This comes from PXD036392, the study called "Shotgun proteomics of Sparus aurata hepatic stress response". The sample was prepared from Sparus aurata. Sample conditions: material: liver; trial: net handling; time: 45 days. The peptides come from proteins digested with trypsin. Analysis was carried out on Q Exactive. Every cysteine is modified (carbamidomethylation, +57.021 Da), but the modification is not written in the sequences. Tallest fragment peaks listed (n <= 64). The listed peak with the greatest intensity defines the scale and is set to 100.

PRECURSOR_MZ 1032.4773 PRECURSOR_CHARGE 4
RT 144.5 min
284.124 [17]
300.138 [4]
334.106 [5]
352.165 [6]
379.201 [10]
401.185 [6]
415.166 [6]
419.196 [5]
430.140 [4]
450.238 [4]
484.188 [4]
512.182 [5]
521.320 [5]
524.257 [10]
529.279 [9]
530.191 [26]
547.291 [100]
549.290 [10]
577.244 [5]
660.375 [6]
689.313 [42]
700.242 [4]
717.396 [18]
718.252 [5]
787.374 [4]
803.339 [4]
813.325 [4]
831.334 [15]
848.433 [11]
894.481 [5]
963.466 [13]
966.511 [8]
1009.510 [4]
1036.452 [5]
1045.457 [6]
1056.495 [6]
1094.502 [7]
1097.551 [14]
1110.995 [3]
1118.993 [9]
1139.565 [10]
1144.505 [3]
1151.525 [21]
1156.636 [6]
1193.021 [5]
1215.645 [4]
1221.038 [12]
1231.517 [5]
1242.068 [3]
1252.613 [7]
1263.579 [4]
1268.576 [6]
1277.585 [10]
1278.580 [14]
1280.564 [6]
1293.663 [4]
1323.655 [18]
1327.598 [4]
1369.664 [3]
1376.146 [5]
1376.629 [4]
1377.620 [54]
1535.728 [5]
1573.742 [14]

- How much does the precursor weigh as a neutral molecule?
  Applying (m/z − 1.00728) × 4 yields 4125.880 Da.

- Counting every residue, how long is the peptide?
  38 residues in total.

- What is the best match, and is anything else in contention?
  {"APVPRPGYQMPEPDGCSSYFFGLPVPEGMDMGIPAMTK": "99%"}

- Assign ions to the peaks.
  284.124 is int(PEG) | 300.138 is int(PAM) | 352.165 is int(FFG) | 379.201 is y3 | 401.185 is int(PAMT) | 415.166 is int(PEGM) | 430.140 is int(PDGC) | 450.238 is y4 | 521.320 is b5 | 529.279 is y5-H2O | 530.191 is int(PEGMD) | 547.291 is y5 | 577.244 is int(PGYQM) | 660.375 is y6 | 689.313 is y13++ | 717.396 is y7 | 787.374 is y15++ | 848.433 is y8 | 963.466 is y9 | 966.511 is b9 | 1036.452 is b19-H2O++ | 1045.457 is b19++ | 1094.502 is y10 | 1097.551 is b10 | 1118.993 is b20++ | 1151.525 is y11 | 1221.038 is b22++ | 1268.576 is b23-H2O++ | 1277.585 is b23++ | 1280.564 is y12 | 1323.655 is b12 | 1377.620 is y13 | 1535.728 is b14 | 1573.742 is y15